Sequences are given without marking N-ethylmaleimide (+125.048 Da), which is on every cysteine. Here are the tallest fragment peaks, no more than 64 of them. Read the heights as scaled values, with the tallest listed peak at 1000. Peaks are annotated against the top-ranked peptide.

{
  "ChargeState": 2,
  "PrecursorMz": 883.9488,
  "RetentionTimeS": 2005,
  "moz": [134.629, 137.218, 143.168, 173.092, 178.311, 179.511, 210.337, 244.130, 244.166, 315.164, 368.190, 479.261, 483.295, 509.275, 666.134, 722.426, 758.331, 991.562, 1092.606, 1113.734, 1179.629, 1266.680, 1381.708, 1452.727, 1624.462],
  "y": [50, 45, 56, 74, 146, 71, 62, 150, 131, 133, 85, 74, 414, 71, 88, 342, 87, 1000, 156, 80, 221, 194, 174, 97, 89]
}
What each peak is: 244.166 -> y2 | 483.295 -> y5 | 722.426 -> y8 | 991.562 -> y11 | 1092.606 -> y12 | 1179.629 -> y13 | 1266.680 -> y14 | 1381.708 -> y15 | 1452.727 -> y16 | 173.092 -> b2 | 244.130 -> b3 | 315.164 -> b4 | 368.190 -> b5-H2O | 758.331 -> b9-H2O | 479.261 -> internal-PAAPAA | 509.275 -> internal-PATPAA
Rank 1: TAAAADSSTPATPAAPAAPK (high)
Modifications: none; Chemical formula: C75H123N21O28; Theoretical neutral mass: 1765.8846 Da; Bond coverage: 11 of 19; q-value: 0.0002; Stretches of unproven order: T1-A2, P10-T12, P13-A15, P16-A18, P19-K20

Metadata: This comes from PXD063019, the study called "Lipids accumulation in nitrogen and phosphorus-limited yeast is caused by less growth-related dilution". The study covers Yarrowia lipolytica and Rhodotorula toruloides. Sample details: strain: IFO0880; material: cells; method: label-free data-dependent acquisition, Orbitrap Fusion Lumos. The proteins underwent trypsin digestion. Dissociation method: HCD.